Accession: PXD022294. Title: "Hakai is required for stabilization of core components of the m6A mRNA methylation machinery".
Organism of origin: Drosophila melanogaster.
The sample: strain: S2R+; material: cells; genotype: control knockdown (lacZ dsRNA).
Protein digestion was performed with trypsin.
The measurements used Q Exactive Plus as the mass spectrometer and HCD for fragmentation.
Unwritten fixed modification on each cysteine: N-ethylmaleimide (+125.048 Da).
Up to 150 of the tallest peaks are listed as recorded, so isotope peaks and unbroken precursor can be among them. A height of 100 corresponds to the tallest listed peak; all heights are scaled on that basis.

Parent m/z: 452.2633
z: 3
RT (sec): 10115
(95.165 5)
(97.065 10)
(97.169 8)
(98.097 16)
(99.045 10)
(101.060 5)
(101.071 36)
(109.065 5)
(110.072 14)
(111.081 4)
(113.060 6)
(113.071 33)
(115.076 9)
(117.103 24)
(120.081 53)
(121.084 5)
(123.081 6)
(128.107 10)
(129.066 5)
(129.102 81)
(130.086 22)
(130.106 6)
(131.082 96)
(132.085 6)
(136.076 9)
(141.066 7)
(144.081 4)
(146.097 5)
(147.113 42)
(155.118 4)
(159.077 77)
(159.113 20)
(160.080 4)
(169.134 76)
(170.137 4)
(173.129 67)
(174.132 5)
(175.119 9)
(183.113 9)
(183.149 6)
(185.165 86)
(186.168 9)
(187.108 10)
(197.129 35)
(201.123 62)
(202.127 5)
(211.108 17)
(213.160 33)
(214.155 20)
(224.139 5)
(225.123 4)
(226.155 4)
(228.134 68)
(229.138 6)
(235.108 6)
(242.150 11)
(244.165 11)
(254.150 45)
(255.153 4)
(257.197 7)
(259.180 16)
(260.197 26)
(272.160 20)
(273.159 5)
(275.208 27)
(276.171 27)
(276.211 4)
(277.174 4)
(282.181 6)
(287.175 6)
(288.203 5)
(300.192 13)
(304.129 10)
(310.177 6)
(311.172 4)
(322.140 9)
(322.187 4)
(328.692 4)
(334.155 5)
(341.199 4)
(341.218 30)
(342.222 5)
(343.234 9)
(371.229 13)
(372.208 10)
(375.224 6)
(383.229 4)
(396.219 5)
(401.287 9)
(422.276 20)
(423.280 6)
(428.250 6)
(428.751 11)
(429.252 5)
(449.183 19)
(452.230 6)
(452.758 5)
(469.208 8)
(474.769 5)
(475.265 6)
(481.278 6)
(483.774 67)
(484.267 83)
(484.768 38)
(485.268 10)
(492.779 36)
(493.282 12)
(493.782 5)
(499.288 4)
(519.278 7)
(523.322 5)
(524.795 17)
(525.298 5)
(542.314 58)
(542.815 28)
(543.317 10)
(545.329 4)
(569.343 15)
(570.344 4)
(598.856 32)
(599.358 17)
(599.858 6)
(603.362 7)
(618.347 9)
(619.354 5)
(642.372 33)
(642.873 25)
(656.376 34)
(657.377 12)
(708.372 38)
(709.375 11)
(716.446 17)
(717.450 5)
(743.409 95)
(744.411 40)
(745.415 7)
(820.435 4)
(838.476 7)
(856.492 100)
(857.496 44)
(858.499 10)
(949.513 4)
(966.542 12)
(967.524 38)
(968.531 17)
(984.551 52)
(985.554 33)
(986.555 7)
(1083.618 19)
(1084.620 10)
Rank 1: ASLVQLSSFFKK (99%)
Mods: none
Cleavages seen: 11 of 11
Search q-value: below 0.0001
Protein match: Kinesin-like protein Klp98A (Klp98A, Q9VB25)
Residues the ladder does not order: none
Peaks accounted for: 101.071 -> imm. Q, 120.081 -> imm. F, 121.084 -> imm. F iso1, 129.102 -> y1-H2O+, 130.086 -> y1-NH3+, 130.106 -> y1-H2O+ iso1, 131.082 -> a2+, 132.085 -> a2+ iso1, 141.066 -> b2-H2O+, 147.113 -> y1+, 159.077 -> b2+, 160.080 -> b2+ iso1, 173.129 -> int. SL-CO, 174.132 -> int. SL-CO iso1, 183.113 -> int. SL-H2O, 185.165 -> int. LV-CO, 186.168 -> int. LV-CO iso1, 201.123 -> int. SL, 202.127 -> int. SL iso1, 213.160 -> int. LV, 214.155 -> int. QL-CO, 228.134 -> int. VQ, 229.138 -> int. VQ iso1, 235.108 -> int. SF, 242.150 -> int. QL, 244.165 -> a3+, 254.150 -> b3-H2O+, 255.153 -> b3-H2O+ iso1, 257.197 -> y2-H2O+, 272.160 -> b3+, 275.208 -> y2+, 276.171 -> int. FK, 276.211 -> y2+ iso1, 277.174 -> int. FK iso1, 282.181 -> int. SLV-H2O, 300.192 -> int. SLV, 304.129 -> int. SSF-H2O, 322.140 -> int. SSF, 328.692 -> y5++, 341.218 -> int. LVQ, 342.222 -> int. LVQ iso1, 343.234 -> a4+, 371.229 -> b4+, 372.208 -> y6++, 422.276 -> y3+, 423.280 -> y3+ iso1, 428.250 -> int. SLVQ, 428.751 -> y7++, 429.252 -> y7++ iso1, 469.208 -> int. SSFF, 481.278 -> b5-H2O+, 483.774 -> y8-H2O++, 484.267 -> y8-NH3++, 484.768 -> y8-NH3++ iso1, 485.268 -> y8-NH3++ iso2, 492.779 -> y8++, 493.282 -> y8++ iso1, 493.782 -> y8++ iso2, 499.288 -> b5+, 542.314 -> y9++, 542.815 -> y9++ iso1, 543.317 -> y9++ iso2, 569.343 -> y4+, 570.344 -> y4+ iso1, 598.856 -> y10++, 599.358 -> y10++ iso1, 599.858 -> y10++ iso2, 642.372 -> y11++, 642.873 -> y11++ iso1, 656.376 -> y5+, 657.377 -> y5+ iso1, 743.409 -> y6+, 744.411 -> y6+ iso1, 745.415 -> y6+ iso2, 838.476 -> y7-H2O+, 856.492 -> y7+, 857.496 -> y7+ iso1, 858.499 -> y7+ iso2, 966.542 -> y8-H2O+, 967.524 -> y8-NH3+, 968.531 -> y8-NH3+ iso1, 984.551 -> y8+, 985.554 -> y8+ iso1, 986.555 -> y8+ iso2, 1083.618 -> y9+, 1084.620 -> y9+ iso1